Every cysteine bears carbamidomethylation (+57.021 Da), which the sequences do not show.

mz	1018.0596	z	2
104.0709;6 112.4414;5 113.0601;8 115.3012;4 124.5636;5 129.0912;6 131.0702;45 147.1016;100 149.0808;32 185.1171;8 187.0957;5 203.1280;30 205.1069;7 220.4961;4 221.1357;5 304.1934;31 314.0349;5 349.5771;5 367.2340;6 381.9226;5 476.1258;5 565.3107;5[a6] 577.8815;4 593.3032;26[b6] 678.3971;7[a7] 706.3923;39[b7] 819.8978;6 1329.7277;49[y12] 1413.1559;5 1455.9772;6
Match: AVGVEHIPELVTSSIENIK
Conf.: tentative
Neutral mass: 2034.105 Da

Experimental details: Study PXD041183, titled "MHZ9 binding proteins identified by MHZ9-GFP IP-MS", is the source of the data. This sample is of Oryza sativa origin. The protease used was trypsin. Note that the instrument was Q Exactive.